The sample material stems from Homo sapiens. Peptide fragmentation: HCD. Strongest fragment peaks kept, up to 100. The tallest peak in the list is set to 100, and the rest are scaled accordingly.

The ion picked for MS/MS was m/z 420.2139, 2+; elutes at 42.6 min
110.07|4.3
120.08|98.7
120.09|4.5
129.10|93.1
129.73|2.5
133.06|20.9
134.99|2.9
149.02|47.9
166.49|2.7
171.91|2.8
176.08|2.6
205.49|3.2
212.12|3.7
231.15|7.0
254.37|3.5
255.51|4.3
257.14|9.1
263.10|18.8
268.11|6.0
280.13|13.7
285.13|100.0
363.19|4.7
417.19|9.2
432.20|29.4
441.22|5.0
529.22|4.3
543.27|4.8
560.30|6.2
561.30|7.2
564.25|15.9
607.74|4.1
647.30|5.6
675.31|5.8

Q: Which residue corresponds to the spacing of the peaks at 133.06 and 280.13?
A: Between the peaks lies a gap of 147.07, matching phenylalanine (F), for which the residue mass is 147.07.

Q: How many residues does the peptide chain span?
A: 6 residues.

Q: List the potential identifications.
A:
* FKFHFN 95%

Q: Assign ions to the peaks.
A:
m/z 133.06: y1
m/z 280.13: y2
m/z 417.19: y3
m/z 564.25: y4
m/z 560.30: b4
m/z 263.10: y2-NH3
m/z 543.27: b4-NH3
m/z 432.20: internal FHF
m/z 110.07: imm H
m/z 120.08: imm F